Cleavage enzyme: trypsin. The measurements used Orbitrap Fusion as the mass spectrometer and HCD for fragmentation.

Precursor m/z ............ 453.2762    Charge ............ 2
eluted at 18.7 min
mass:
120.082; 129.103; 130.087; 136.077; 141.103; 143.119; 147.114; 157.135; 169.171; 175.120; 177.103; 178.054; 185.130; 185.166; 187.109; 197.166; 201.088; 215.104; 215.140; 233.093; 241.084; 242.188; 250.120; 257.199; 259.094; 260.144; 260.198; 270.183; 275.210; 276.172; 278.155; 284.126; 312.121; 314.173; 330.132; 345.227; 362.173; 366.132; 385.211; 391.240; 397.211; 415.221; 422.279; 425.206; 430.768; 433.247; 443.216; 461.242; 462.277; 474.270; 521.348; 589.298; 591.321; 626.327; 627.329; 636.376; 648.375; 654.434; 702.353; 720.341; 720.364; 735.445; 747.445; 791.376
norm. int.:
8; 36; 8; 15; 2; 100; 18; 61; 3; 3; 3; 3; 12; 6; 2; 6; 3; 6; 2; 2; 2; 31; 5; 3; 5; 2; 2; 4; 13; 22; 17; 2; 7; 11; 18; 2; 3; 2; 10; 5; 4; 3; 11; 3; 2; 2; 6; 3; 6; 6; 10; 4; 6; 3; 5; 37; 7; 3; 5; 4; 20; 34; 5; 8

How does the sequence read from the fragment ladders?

Precursor: m/z 453.2762; charge: 2+; neutral mass: 904.538 Da.

y series | from C-terminus | start H2O + H+ (19.018):
y1 147.114: +128.096 = K
y2 275.210: +128.096 = K
y3 422.279: +147.069 = F
y4 521.348: +99.069 = V
y5 636.376: +115.028 = D
y6 735.445: +99.069 = V
Beyond the last y ion, up to the whole peptide (MH+): 170.10 = L/I with the terminal +57.02

Starting from a proton (1.007), the b series reads from the N-terminus:
b2 270.183: +269.176 = a gap, perhaps L/I + R
b3 385.211: +115.028 = D

Matched to (cam)-IVDVFKK, 904.538 Da calc. Telling L from I takes more than these masses.

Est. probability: 0.90
Annotated peaks:
mz,ion
120.08,Imm-F
129.10,y1-18
130.09,y1-17
143.12,a1
147.11,y1
187.11,int VD-28
215.10,int VD
242.19,a2
257.20,y2-18
270.18,b2
275.21,y2
276.17,int FK
314.17,int VDV
362.17,int DVF
385.21,b3
422.28,y3
461.24,int VDVF
521.35,y4
636.38,y5
735.45,y6